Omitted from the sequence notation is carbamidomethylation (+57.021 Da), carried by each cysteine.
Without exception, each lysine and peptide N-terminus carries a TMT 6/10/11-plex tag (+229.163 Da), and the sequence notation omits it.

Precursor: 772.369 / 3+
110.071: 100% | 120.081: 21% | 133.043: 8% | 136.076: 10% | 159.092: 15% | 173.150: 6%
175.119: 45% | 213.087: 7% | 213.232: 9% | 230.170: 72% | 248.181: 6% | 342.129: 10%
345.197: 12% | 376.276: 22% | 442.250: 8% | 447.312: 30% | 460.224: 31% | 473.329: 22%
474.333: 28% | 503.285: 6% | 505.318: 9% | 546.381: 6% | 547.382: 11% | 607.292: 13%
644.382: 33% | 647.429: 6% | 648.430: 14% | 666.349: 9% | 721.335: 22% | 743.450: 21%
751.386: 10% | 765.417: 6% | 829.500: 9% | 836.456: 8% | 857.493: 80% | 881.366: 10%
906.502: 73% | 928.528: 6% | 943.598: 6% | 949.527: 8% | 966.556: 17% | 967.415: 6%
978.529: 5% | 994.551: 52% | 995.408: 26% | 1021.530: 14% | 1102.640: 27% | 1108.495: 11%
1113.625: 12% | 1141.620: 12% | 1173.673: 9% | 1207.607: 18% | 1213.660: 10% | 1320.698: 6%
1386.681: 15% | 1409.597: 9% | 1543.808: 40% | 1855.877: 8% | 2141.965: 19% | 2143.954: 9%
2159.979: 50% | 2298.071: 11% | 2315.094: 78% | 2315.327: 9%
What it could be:
#1 DDFNCNIWDAMKGDR	99%
Calculated monoisotopic mass: 2314.0876 Da
Intensity explained: 38%
Backbone bonds with an ion: 10 of 14
Protein's organism: Homo sapiens
Precursor neutral mass: 2314.085 Da
Fragment assignments: immonium F 120.081, immonium C(cam) 133.043, immonium W 159.092, y1 175.119, cleaved tag 230.170, b1 345.197, b2 460.224, b3 607.292, b4 721.335, b5 881.366, y6 906.502, a6 967.415, b6 995.408, y7 1021.530, b7 1108.495, y8 1207.607, y9 1320.698, b9 1409.597, y13 1855.877, precursor 2315.094

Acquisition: Organism of origin: Homo sapiens. Recorded for this sample: material: esophageal biopsy; multiplexed: Barrett's esophagus, paired adjacent normal and non-Barrett's control biopsies. Digest: trypsin. Instrument | Q Exactive HF-X. Multiply charged fragments may be listed at their singly charged m/z, since the data were charge-deconvoluted.